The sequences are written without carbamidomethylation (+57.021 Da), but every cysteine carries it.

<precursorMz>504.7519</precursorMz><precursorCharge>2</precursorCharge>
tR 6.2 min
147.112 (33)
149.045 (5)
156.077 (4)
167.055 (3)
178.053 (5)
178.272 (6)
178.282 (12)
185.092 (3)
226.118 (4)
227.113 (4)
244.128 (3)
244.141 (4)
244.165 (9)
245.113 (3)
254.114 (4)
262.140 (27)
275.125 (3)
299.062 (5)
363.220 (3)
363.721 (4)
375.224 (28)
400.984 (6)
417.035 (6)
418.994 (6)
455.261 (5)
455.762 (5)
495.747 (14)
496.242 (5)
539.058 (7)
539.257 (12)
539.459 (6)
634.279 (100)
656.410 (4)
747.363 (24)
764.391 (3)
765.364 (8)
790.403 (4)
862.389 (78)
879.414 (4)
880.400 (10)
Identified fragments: 634.279 -> b6 | 862.389 -> b8 | 147.112 -> y1 | 375.224 -> y3 | 262.140 -> y2 | 747.363 -> b7 | 495.747 -> parent-H2O^2+ | 765.364 -> y7 | 496.242 -> parent-NH3^2+ | 227.113 -> b2-NH3 | 244.141 -> b2 | 244.128 -> y2-H2O | 245.113 -> y2-NH3
Possible sequences:
1. SRSTSDLDK - 90%
Molecular formula: C39H69N13O18
Theoretical neutral mass: 1007.4884 Da
Intensity explained: 69%
Bonds covered: 4 of 8
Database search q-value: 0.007
Source protein: Centrosomal protein of 192 kDa (CEP192, Q8TEP8)
Residues: 563-571
Organism: Homo sapiens
Order taken from the database: S1-R2, S3-D6

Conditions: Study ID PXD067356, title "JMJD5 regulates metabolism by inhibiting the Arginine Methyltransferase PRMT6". Species listed for the study: Homo sapiens and Mus musculus. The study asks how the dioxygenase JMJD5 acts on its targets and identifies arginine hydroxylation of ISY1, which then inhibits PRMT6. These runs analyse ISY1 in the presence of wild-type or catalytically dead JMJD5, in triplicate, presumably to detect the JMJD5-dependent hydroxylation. PAC digest on HILIC beads (KingFisher) with trypsin; nanoLC on 25 cm Aurora C18 column, 70 min gradient; Orbitrap Fusion Lumos, DIA mode (45 windows). Recorded for this sample: genotype: JMJD5 wild type. Peptides were generated by digestion with trypsin. Tandem mass spectra were obtained on Orbitrap Fusion Lumos by means of HCD fragmentation.